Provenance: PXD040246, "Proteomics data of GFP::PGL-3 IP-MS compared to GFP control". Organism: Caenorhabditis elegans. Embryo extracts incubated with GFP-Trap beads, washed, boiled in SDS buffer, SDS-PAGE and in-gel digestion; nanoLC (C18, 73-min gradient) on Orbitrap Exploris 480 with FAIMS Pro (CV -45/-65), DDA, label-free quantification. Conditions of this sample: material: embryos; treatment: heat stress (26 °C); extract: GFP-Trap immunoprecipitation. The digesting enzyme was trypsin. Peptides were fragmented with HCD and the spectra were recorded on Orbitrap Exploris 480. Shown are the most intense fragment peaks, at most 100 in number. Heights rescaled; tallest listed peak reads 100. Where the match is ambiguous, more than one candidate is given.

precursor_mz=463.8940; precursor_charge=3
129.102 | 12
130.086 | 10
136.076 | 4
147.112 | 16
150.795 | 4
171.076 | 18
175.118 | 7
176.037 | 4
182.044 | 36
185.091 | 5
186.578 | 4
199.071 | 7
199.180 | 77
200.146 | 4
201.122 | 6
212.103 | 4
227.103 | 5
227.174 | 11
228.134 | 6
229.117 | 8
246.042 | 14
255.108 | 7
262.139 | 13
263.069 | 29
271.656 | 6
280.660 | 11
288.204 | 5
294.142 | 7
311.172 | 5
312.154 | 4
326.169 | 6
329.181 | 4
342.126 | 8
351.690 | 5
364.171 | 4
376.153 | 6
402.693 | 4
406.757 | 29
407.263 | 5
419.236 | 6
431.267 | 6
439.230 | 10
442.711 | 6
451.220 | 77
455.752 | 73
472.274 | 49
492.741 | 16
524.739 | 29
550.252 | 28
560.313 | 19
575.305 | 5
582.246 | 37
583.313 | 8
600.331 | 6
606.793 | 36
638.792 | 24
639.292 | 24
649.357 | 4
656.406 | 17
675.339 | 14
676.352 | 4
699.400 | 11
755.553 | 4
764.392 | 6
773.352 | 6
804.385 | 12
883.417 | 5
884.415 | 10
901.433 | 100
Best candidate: LLDM(+15.99)PEDERQK
Assignment confidence: confident
Chemical formula: C57H96N16O22S; Theoretical neutral mass: 1388.6606 Da; Error: -0.3 ppm; Share of listed intensity explained: 61%; Bond coverage: 9 of 10; Protein match: Obg-like ATPase 1 (ola-1, P91917); Taxon: Caenorhabditis elegans; Neutral mass: 1388.660 Da; Order not fixed by the main ion series: R9-Q10
Peak annotations: 147.112 y1; 431.267 y3; 560.313 y4; 280.660 y4²⁺; 675.339 y5; 804.385 y6; 402.693 y6²⁺; 901.433 y7; 451.220 y7²⁺; 524.739 y8²⁺; 582.246 y9²⁺; 638.792 y10²⁺; 227.174 b2; 129.102 y1-H2O; 130.086 y1-NH3; 271.656 y4-H2O²⁺; 883.417 y7-H2O; 884.415 y7-NH3; 442.711 y7-NH3²⁺; 492.741 y8-CH4SO²⁺; 550.252 y9-CH4SO²⁺; 606.793 y10-CH4SO²⁺; 199.180 a2; 201.122 LD-CO internal; 227.103 PE internal; 229.117 LD internal; 263.069 DM(+15.99) internal; 342.126 PED internal; 376.153 LDM(+15.99) internal; 639.292 y10²⁺ isotope